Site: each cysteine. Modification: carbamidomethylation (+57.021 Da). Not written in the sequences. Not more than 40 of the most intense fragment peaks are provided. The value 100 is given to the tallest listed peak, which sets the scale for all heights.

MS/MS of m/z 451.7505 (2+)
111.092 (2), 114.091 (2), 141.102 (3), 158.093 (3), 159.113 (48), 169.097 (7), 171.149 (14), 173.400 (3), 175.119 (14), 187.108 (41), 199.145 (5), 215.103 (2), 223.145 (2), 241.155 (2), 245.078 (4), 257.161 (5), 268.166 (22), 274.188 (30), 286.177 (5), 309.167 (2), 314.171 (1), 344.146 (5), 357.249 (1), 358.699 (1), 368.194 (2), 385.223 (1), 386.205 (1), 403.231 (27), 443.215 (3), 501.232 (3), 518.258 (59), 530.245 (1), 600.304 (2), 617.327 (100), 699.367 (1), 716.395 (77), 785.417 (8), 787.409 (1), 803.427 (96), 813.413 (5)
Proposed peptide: VSVVDEVR 0.99
PTMs: none; Molecular formula: C38H67N11O14; Cleavages seen: 7 of 7; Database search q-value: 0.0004; Species: Ferrimicrobium acidiphilum; Neutral mass: 901.486 Da; Order not fixed by the main ion series: none
Explained peaks: y5 = 617.327; y7 = 803.427; y6 = 716.395; y4 = 518.258; a2 = 159.113; b2 = 187.108; y2 = 274.188; y3 = 403.231; b3-H2O = 268.166; VV-CO internal = 171.149; y1 = 175.119; y7-H2O = 785.417; b2-H2O = 169.097; VDE internal = 344.146; VV internal = 199.145; y2-NH3 = 257.161; b3 = 286.177; DE internal = 245.078; y4-NH3 = 501.232; y1-NH3 = 158.093; VVDE internal = 443.215; y5-NH3 = 600.304; VD internal = 215.103; y5++ = 309.167; y3-H2O = 385.223; y3-NH3 = 386.205; y6-NH3 = 699.367; VVD internal = 314.171; y6++ = 358.699

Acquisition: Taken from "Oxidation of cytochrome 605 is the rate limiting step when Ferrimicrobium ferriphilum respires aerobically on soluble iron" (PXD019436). Sample from Ferrimicrobium acidiphilum DSM 19497. Recorded for this sample: run type: fraction series; strain: DSM 19497; material: cells; fraction: basic reverse phase fraction 03. The proteins had been digested by trypsin. Tandem mass spectra were obtained on Orbitrap Fusion by means of HCD fragmentation.